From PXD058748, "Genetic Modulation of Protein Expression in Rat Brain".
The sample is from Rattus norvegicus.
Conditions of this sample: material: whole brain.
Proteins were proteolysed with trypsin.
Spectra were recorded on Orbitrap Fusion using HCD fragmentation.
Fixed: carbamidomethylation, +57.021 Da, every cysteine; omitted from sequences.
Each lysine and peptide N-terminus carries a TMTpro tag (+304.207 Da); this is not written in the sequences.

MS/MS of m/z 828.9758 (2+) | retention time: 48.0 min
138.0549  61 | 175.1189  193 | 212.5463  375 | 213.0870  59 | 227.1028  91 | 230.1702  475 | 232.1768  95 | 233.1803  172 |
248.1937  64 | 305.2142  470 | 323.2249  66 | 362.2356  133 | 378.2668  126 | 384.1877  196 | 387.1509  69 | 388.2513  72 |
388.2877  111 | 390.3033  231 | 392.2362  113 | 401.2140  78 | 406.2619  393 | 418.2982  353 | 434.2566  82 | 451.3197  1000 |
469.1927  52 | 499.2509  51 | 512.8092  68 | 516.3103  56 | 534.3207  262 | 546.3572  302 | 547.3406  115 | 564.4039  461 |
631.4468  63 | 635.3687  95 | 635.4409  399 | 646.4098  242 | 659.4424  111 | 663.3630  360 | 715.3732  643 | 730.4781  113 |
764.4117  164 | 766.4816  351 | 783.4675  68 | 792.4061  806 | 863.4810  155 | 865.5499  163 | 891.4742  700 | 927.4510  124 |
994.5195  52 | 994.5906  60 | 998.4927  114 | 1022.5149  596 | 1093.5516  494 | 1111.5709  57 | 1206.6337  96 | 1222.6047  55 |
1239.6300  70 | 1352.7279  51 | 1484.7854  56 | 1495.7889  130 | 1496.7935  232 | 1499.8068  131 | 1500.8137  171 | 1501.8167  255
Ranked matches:
#1 TQEEVMALK	99%
Elemental formula: C60[13C]14H127N13[15N]4O22S
Calculated monoisotopic mass: 1655.9413 Da
Error: -2.6 ppm
Cleavages seen: 8 of 8
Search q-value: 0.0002
Protein: ERC protein 2 (Erc2, Q8K3M6)
Fragment assignments:
mz,ion
305.2142,intact tag
378.2668,a1
387.1509,int QEE
406.2619,b1
451.3197,y1
516.3103,b2-18
534.3207,b2
564.4039,y2
635.3687,a3
635.4409,y3
663.3630,b3
764.4117,a4
766.4816,y4
792.4061,b4
863.4810,a5
865.5499,y5
891.4742,b5
994.5195,a6
994.5906,y6
1022.5149,b6
1093.5516,b7
1206.6337,b8
Probable co-eluting peptide: IQIAPDSGGLPER (2+, m/z 828.97): y1 175.1189, y3 401.2140, b2 546.3572, b3 659.4424, y7 715.3732, b4 730.4781, y9 927.4510, y10 998.4927, y11 1111.5709, y12 1239.6300